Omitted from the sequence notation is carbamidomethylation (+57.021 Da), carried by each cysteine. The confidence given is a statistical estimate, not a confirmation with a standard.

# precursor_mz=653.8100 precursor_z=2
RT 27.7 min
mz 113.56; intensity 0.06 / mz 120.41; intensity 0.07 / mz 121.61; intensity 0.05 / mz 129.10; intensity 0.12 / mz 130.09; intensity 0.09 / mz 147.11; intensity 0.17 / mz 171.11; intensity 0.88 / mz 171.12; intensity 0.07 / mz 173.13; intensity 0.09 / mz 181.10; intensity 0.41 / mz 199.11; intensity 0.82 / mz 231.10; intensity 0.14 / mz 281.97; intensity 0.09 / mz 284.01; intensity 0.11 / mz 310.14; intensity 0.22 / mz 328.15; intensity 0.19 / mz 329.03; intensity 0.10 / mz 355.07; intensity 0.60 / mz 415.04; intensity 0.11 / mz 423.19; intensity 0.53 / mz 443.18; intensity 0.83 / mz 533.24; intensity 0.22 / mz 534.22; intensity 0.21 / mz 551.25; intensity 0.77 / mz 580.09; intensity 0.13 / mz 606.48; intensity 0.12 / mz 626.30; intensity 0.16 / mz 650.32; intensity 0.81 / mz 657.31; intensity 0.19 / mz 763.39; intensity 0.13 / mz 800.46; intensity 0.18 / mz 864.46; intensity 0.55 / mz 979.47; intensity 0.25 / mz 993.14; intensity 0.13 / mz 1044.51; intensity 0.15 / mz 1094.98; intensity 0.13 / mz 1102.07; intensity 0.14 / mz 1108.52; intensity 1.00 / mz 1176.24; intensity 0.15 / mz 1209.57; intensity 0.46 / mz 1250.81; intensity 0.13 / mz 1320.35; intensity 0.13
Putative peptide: PTEDTLVQM(+15.99)EK
Match confidence: fairly confident, 90%
Modified residues: oxidation on M9 | Elemental formula: C54H91N13O22S | Share of listed intensity explained: 74% | Bond coverage: 8 of 10 | Protein: Folliculin (FLCN, Q8NFG4) | Protein positions: 278-288 | Protein's organism: Homo sapiens | Residues the ladder does not order: T5-L6, M9-E10
Assignments:
1108.52	y9
171.11	a2
443.18	b4
199.11	b2
650.32	y5
551.25	y4
864.46	y7
423.19	y3
1209.57	y10
181.10	b2-H2O
533.24	y4-H2O
310.14	b3-H2O
534.22	y4-NH3
328.15	b3
657.31	b6
800.46	y7-CH4SO
147.11	y1
231.10	internal TE
129.10	y1-H2O
130.09	y1-NH3

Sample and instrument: Organism of origin: Homo sapiens. The spectra were recorded with HCD fragmentation.